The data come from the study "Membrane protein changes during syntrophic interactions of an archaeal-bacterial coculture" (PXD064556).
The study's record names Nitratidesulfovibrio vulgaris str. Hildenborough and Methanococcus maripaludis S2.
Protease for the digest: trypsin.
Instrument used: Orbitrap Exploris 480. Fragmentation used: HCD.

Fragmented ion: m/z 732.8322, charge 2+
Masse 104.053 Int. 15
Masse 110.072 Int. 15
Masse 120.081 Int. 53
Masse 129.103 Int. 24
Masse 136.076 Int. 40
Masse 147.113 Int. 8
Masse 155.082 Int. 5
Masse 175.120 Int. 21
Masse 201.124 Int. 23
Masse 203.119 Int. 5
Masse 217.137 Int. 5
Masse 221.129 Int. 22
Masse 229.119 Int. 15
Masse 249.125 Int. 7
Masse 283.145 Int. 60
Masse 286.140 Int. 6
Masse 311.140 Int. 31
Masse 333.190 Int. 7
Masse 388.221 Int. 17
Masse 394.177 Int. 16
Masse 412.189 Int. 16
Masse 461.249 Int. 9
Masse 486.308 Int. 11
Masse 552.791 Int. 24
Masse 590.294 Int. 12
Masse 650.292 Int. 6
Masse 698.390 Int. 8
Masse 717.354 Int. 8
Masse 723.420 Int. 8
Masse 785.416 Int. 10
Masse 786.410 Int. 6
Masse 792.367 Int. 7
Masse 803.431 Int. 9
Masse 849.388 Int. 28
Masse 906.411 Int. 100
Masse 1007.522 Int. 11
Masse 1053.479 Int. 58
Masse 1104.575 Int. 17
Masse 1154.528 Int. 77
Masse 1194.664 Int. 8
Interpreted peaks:
y_1 +R	175.120
y_3 +SA	333.190
y_4 +Q	461.249
y_5 +E	590.294
y_9	1053.479
y_10 +T	1154.528
b_2 +FY	311.140
b_3 +T	412.189
y_11-H2O^2	650.292
b_3-H2O	394.177
a_2	283.145
imm F	120.081
imm Y	136.076
Top candidate: FYTYGGWEQSAR
Confidence: 99%
Modified residues: none
Elemental formula: C68H89N17O20
Calculated monoisotopic mass: 1463.6470 Da
Error: +2.0 ppm
Share of listed intensity explained: 49%
Bonds covered: 6 of 11
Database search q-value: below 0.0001
From protein: Methyl-coenzyme M reductase subunit alpha (HNP90_000389, A0A7J9PJ28)
Organism: Methanococcus maripaludis
Apparently also in the isolation window: DIGLIIHMSAGTSISPDPNKK (3+, m/z 732.06): y_1 147.113, b_2 229.119, b_3 286.140, y_4 486.308, y_6 698.390, y_7 785.416